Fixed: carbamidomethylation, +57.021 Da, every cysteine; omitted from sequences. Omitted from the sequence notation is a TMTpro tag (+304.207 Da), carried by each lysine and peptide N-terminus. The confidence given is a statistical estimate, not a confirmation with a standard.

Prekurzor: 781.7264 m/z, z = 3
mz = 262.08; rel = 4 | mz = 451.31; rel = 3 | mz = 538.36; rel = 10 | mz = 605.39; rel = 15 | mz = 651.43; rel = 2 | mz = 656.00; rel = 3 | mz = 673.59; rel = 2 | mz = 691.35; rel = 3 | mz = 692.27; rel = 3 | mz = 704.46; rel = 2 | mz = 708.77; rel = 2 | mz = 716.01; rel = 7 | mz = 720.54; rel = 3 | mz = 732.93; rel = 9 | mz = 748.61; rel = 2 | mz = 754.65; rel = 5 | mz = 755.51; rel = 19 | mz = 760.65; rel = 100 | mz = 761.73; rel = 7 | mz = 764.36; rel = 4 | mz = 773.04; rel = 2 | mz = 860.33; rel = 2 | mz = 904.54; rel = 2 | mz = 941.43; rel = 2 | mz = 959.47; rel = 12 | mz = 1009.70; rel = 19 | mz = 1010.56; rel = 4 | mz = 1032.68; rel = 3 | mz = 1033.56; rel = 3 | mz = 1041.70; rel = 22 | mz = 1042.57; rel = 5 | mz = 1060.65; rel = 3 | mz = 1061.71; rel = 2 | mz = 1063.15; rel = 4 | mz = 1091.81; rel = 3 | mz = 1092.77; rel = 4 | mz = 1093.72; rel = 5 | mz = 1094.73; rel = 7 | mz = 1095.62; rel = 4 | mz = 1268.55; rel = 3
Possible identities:
  EQIREDILENQFM(ox)DSR, 90%
Modified residues: oxidation on M13
Precursor error: +3.3 ppm
Explained intensity: 16%
Backbone bonds with an ion: 5 of 15
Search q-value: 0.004
Protein's organism: Homo sapiens
Residues whose order the peaks leave open: E1-D6, Q11-D14, S15-R16
Identified fragments:
y2 262.08
b6²⁺ 538.36
b8²⁺ 651.43
b9²⁺ 716.01
b10²⁺ 773.04
b14²⁺ 1041.70
y10 1268.55

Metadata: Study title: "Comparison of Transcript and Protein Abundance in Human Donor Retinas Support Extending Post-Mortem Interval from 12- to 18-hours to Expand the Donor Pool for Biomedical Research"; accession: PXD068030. In terms of species, the sample is from Homo sapiens. Experimental condition: material: retina (macular punch inferior to fovea); mixed in multiplex: post-mortem interval 12 h and 18 h, 7 donors; fraction: high pH fraction 20% acetonitrile. For digestion, trypsin was used. The instrument was Orbitrap Eclipse, and the fragmentation method was CID. Fragment m/z values are accurate only to about 0.5.